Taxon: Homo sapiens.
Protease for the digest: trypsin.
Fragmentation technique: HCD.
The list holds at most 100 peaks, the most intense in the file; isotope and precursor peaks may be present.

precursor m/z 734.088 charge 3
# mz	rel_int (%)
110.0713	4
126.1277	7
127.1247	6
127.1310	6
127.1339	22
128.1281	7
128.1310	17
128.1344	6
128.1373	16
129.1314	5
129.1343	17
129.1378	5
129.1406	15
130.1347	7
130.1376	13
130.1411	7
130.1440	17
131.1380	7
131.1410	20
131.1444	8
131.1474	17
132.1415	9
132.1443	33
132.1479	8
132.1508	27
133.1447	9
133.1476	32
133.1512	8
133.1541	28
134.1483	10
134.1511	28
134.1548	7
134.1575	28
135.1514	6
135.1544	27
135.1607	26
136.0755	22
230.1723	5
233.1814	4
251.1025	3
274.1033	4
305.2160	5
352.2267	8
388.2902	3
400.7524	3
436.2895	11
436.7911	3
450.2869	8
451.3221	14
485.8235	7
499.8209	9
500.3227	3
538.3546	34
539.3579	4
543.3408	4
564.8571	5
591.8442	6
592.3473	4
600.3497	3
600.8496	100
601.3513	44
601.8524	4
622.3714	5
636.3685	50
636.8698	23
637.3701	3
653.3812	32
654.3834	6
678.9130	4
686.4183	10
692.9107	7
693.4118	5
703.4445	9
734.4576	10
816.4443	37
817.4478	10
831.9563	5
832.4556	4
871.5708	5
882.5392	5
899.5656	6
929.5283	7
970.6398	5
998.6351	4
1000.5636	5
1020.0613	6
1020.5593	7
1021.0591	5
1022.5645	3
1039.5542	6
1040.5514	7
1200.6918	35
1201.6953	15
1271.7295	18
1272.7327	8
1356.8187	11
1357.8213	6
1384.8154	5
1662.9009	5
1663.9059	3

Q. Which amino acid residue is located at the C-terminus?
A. Lysine (K)

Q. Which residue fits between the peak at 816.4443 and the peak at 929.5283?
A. Taking the difference yields 113.0840, in agreement with leucine or isoleucine (L/I), residue mass 113.0841.

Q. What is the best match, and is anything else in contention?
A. [TMTpro]-RLEPVVSDAIYDSK[TMTpro] [firm, 99%]

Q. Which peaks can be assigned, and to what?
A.
| m/z | ion |
|---|---|
| 126.1277 | reporter |
| 127.1247 | reporter |
| 127.1310 | reporter |
| 127.1339 | reporter |
| 128.1281 | reporter |
| 128.1310 | reporter |
| 128.1344 | reporter |
| 128.1373 | reporter |
| 129.1314 | reporter |
| 129.1343 | reporter |
| 129.1378 | reporter |
| 129.1406 | reporter |
| 130.1347 | reporter |
| 130.1376 | reporter |
| 130.1411 | reporter |
| 130.1440 | reporter |
| 131.1380 | reporter |
| 131.1410 | reporter |
| 131.1444 | reporter |
| 131.1474 | reporter |
| 132.1415 | reporter |
| 132.1443 | reporter |
| 132.1479 | reporter |
| 132.1508 | reporter |
| 133.1447 | reporter |
| 133.1476 | reporter |
| 133.1512 | reporter |
| 133.1541 | reporter |
| 134.1483 | reporter |
| 134.1511 | reporter |
| 134.1548 | reporter |
| 134.1575 | reporter |
| 135.1514 | reporter |
| 135.1544 | reporter |
| 135.1607 | reporter |
| 136.0755 | Y immonium |
| 274.1033 | internal SDA |
| 305.2160 | intact tag |
| 352.2267 | b(3)²⁺ |
| 400.7524 | b(4)²⁺ |
| 450.2869 | b(5)²⁺ |
| 451.3221 | y(1) |
| 499.8209 | b(6)²⁺ |
| 500.3227 | b(6)²⁺ isotope |
| 538.3546 | y(2) |
| 539.3579 | y(2) isotope |
| 543.3408 | b(7)²⁺ |
| 591.8442 | b(8)-H2O²⁺ |
| 592.3473 | b(8)-H2O²⁺ isotope |
| 600.8496 | b(8)²⁺ |
| 601.3513 | b(8)²⁺ isotope |
| 601.8524 | b(8)²⁺ 2nd isotope |
| 636.3685 | b(9)²⁺ |
| 636.8698 | b(9)²⁺ isotope |
| 637.3701 | b(9)²⁺ 2nd isotope |
| 653.3812 | y(3) |
| 654.3834 | y(3) isotope |
| 686.4183 | b(3)-NH3 |
| 692.9107 | b(10)²⁺ |
| 693.4118 | b(10)²⁺ isotope |
| 703.4445 | b(3) |
| 816.4443 | y(4) |
| 817.4478 | y(4) isotope |
| 831.9563 | b(12)²⁺ |
| 832.4556 | b(12)²⁺ isotope |
| 871.5708 | a(5) |
| 882.5392 | b(5)-NH3 |
| 899.5656 | b(5) |
| 929.5283 | y(5) |
| 970.6398 | a(6) |
| 998.6351 | b(6) |
| 1000.5636 | y(6) |
| 1200.6918 | b(8) |
| 1201.6953 | b(8) isotope |
| 1271.7295 | b(9) |
| 1272.7327 | b(9) isotope |
| 1356.8187 | a(10) |
| 1357.8213 | a(10) isotope |
| 1384.8154 | b(10) |
| 1662.9009 | b(12) |
| 1663.9059 | b(12) isotope |

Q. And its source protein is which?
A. Nuclear factor NF-kappa-B p105 subunit (NFKB1, P19838), residues 230 to 243.

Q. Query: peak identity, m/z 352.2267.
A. It is b(3)²⁺ at m/z 352.2267: the first 3 residues (RLE), charge 2+.

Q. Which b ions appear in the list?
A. b3, b4, b5, b6, b7, b8, b9, b10 and b12.

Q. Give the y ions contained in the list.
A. y1, y2, y3, y4, y5 and y6.